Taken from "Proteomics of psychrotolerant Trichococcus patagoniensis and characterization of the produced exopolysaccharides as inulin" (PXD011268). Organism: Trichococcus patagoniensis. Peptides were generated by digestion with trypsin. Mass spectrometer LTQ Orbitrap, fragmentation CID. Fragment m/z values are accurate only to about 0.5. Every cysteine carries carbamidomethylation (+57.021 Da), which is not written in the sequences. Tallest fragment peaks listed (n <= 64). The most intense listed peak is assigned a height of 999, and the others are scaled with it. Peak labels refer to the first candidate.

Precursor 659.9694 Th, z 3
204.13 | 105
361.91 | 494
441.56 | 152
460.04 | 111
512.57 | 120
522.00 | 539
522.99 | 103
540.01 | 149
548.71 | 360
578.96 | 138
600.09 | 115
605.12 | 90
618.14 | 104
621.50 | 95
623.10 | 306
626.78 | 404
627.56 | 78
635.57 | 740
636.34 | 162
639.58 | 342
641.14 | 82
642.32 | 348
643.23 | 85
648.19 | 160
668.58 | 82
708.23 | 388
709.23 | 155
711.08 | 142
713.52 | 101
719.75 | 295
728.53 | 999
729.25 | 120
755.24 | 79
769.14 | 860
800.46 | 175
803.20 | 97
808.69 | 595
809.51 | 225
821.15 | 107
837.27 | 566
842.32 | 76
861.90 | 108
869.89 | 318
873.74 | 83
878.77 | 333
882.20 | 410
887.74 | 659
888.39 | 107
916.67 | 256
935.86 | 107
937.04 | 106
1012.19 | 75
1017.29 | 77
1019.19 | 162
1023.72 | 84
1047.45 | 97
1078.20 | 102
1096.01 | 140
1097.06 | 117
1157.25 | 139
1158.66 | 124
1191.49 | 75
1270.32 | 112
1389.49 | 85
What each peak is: 361.91 is y4; 441.56 is b8^2; 512.57 is b9-H2O^2; 522.00 is y5; 522.99 is y5 13C; 548.71 is y9^2; 578.96 is b10^2; 605.12 is y10^2; 626.78 is b11-H2O^2; 635.57 is b11^2; 708.23 is y6; 709.23 is y6 13C; 719.75 is b12-H2O^2; 728.53 is b12^2; 769.14 is b7 or y13^2; 803.20 is y7-H2O; 808.69 is b13^2; 821.15 is y7; 837.27 is b14^2; 878.77 is b15-H2O^2; 882.20 is b8; 887.74 is b15^2; 916.67 is b16^2; 1157.25 is b10; 1191.49 is y10-H2O; 1270.32 is b11
Match: SHESTNILCDLWCGTGK (99%)
Modified residues: only the fixed ones
Elemental formula: C82H128N24O29S2
Monoisotopic mass: 1976.8720 Da
Intensity explained: 64%
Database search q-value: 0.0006
Taxon: Trichococcus patagoniensis
Residues the ladder does not order: S1-I7, C9-D10